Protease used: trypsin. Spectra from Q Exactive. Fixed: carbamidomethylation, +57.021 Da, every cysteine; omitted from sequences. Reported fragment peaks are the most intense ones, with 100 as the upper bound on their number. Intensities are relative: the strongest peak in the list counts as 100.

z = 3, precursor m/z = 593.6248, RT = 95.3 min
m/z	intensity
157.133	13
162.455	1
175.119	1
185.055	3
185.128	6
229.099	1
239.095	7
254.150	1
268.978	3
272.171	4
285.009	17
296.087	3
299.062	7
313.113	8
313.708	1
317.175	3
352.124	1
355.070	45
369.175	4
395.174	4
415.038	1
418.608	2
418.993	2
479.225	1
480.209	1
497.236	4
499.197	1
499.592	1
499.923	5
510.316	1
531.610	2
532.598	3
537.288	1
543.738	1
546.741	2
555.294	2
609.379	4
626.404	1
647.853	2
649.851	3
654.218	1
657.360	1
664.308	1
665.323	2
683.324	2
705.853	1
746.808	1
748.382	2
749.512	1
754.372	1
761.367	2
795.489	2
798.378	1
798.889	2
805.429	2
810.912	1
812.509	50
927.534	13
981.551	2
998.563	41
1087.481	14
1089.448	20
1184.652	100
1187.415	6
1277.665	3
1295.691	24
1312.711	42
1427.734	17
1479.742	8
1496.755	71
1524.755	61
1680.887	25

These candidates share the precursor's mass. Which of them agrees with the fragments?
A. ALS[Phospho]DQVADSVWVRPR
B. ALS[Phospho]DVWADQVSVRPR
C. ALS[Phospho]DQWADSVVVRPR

The answer is C.

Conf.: almost certain, 99%
What each peak is:
y10	1184.652
y13-H3PO4	1496.755
y7	812.509
y11	1312.711
y9	998.563
y11-NH3	1295.691
y12	1427.734
a2	157.133
y8	927.534
b2	185.128
b5-H3PO4	497.236
y2	272.171
b4-H3PO4	369.175
y5-NH3	609.379
y14-H3PO4++	805.429
y11-H2O++	647.853
y9-NH3	981.551
y7-NH3	795.489
y5	626.404
y4-NH3	510.316
b3-H3PO4	254.150
y12-NH3++	705.853
b3	352.124
y5++	313.708
y1	175.119